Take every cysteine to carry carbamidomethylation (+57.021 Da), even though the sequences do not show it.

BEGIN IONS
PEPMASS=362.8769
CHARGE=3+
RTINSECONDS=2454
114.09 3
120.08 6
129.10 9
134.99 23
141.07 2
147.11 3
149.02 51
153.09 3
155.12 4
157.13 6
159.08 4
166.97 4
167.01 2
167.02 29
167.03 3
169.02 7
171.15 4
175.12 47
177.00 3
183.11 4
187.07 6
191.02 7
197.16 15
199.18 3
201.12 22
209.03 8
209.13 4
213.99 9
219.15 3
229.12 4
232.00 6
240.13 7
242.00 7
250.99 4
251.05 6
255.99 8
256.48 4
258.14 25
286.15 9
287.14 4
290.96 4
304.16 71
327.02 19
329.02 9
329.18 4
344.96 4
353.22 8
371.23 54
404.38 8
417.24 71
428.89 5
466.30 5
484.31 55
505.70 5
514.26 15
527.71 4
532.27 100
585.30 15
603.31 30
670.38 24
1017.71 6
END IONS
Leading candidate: KELLADLER, 99%
Mods: none
Mass error: +0.7 ppm
Explained intensity: 62%
Bonds covered: 7 of 8
Source protein: ATP-dependent DNA helicase Q5 (RECQL5, O94762)
Residues: 110-118
Species: Homo sapiens
Measured neutral mass: 1085.609 Da
Fragment matches: y_4 532.27, y_3 417.24, y_2 304.16, b_4 484.31, b_3 371.23, y_1 175.12, y_5 603.31, b_2 258.14, b_6 670.38, y_4-H2O 514.26, y_5-H2O 585.30, y_2-H2O 286.15, b_3-H2O 353.22, b_2-H2O 240.13, internal AD 187.07, b_4-H2O 466.30, internal AD-CO 159.08, y_3++ 209.13, y_2-NH3 287.14

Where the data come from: The sample under study is from Homo sapiens. Cleaved with trypsin. Fragmentation type: HCD.